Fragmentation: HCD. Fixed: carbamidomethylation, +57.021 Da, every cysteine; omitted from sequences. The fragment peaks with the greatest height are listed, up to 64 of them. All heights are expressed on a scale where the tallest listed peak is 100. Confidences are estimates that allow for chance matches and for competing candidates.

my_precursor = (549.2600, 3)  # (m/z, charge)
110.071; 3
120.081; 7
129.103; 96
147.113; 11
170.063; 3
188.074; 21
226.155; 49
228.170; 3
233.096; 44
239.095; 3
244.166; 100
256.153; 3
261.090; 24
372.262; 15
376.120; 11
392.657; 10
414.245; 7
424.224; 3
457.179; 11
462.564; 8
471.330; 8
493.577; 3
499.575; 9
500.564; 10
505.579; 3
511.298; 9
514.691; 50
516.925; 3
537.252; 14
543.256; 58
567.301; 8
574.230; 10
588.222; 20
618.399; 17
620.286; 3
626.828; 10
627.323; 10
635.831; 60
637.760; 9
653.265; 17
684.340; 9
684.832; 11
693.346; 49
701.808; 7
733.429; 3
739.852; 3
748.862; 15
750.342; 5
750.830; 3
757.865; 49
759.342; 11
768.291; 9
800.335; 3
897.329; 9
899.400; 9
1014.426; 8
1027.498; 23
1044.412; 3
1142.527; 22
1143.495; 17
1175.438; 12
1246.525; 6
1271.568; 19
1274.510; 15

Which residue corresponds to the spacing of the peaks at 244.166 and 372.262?
Gap 128.096: lysine (K), residue mass 128.095.

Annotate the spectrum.
147.11 = y1 | 244.17 = y2 | 372.26 = y3 | 471.33 = y4 | 618.40 = y5 | 733.43 = y6 | 567.30 = y9^2+ | 635.83 = y10^2+ | 424.22 = y10^3+ | 693.35 = y11^2+ | 462.56 = y11^3+ | 757.87 = y12^2+ | 505.58 = y12^3+ | 261.09 = b2 | 376.12 = b3 | 392.66 = b6^2+ | 457.18 = b7^2+ | 514.69 = b8^2+ | 1175.44 = b9 | 588.22 = b9^2+ | 1274.51 = b10 | 637.76 = b10^2+ | 701.81 = b11^2+ | 750.34 = b12^2+ | 129.10 = y1-H2O | 226.16 = y2-H2O | 626.83 = y10-H2O^2+ | 627.32 = y10-NH3^2+ | 684.34 = y11-H2O^2+ | 684.83 = y11-NH3^2+ | 748.86 = y12-H2O^2+ | 233.10 = a2 | 1246.53 = a10 | 543.26 = p-H2O^3+ | 228.17 = internal VK | 110.07 = imm. H | 120.08 = imm. F

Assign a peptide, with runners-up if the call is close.
MEDHRDEDFVKPK
Confidence: 0.99